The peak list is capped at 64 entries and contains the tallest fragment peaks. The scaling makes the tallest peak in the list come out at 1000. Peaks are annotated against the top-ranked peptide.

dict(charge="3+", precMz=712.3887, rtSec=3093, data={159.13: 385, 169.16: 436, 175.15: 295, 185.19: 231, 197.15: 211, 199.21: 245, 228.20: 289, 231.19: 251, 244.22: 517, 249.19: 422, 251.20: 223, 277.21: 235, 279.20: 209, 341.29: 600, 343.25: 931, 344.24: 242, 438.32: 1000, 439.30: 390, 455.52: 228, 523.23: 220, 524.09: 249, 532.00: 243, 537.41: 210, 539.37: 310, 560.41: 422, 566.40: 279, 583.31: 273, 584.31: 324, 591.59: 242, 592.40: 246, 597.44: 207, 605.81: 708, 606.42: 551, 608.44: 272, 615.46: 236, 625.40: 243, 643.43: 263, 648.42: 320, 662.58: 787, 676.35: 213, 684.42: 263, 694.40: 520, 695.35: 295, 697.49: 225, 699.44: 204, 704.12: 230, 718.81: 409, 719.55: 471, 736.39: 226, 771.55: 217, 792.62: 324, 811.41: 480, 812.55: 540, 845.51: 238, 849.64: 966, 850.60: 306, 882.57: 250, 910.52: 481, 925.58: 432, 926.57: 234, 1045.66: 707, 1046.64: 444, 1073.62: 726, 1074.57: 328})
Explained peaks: {"y2 +PK": 244.22, "y3 +P": 341.29, "y4 +P": 438.32, "y6 +FN": 699.44, "y7 +I": 812.55, "y8 +L": 925.58, "y9^2+ +H": 532.00, "b2 +RA": 228.20, "b3 +D": 343.25, "b5 +PV": 539.37, "b7 +TG": 697.49, "b8 +N": 811.41, "b9 +V": 910.52, "b10 +Y": 1073.62, "b10^2+": 537.41, "b11^2+ +H": 605.81, "b12^2+ +L": 662.58, "b13^2+ +I": 718.81, "b14^2+ +F": 792.62, "b15^2+ +N": 849.64, "y4 iso1": 439.30, "y8 iso1": 926.57, "b10 iso1": 1074.57}
Candidate sequences:
1) RADPVTGNVYHLIFNPPPK - 0.99
Modifications: none
Molecular formula: C99H151N27O26
Calculated monoisotopic mass: 2134.1324 Da
Explained intensity: 48%
Backbone bonds with an ion: 14 of 18
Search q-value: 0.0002
Source protein: Adenylate kinase, putative (Tb10.70.7330, Q38CF7)
Organism: Trypanosoma brucei
Precursor neutral mass: 2134.144 Da

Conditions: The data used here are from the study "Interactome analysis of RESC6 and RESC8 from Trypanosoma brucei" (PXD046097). Sample species: Trypanosoma brucei. Enzyme: trypsin. These are HCD spectra acquired on Orbitrap Fusion Lumos. MS2 resolution: low (0.5 m/z tolerance).